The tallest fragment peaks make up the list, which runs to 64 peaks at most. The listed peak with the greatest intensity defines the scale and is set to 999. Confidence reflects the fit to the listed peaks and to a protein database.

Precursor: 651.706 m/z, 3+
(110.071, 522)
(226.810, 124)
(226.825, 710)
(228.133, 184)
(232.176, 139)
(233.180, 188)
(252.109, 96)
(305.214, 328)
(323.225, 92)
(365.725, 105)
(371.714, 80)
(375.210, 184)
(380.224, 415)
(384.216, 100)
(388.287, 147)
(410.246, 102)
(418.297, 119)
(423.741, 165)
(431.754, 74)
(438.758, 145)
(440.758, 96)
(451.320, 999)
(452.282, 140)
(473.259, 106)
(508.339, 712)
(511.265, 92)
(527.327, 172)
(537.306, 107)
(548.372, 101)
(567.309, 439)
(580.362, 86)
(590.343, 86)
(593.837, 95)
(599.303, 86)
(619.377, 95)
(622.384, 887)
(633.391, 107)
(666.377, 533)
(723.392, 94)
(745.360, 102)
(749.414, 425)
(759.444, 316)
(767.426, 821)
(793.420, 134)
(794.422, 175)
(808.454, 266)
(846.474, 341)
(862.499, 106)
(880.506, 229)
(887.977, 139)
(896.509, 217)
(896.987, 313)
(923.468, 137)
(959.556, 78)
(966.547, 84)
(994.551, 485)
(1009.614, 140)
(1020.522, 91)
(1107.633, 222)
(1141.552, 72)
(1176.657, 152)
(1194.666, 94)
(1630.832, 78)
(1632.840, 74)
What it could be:
#1 [+304.2071]-FDVTINLSHNGK[+304.2071] [65%]
#2 [+304.2071]-FDVTLNLSHNGK[+304.2071] [35%]
These differ only by I and L, which have the same mass.
Interpreted peaks (first sequence): 451.320 -> y1 | 622.384 -> y3 | 767.426 -> b4 | 508.339 -> y2 | 666.377 -> b3 | 110.071 -> imm. H | 994.551 -> b6 | 567.309 -> b2 | 749.414 -> b4-H2O | 380.224 -> y4 2+ | 846.474 -> y5 | 305.214 -> cleaved tag | 759.444 -> y4 | 880.506 -> b5 | 1107.633 -> b7 | 228.133 -> int(IN) | 423.741 -> y5 2+ | 1176.657 -> b8-H2O | 452.282 -> b1 | 537.306 -> y7 2+ | 862.499 -> b5-H2O | 252.109 -> int(HN) | 723.392 -> b10 2+ | 1194.666 -> b8 | 371.714 -> y4-NH3 2+ | 959.556 -> y6
Probably mixed in: [+304.2071]-TPSFAHLQQIPAAIR, 3+, precursor 652.04. Ions: 527.327 -> y5 | 590.343 -> b3 | 808.454 -> b5 | 1009.614 -> y9

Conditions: The peptides come from proteins digested with trypsin. The spectra were recorded on Orbitrap Fusion Lumos.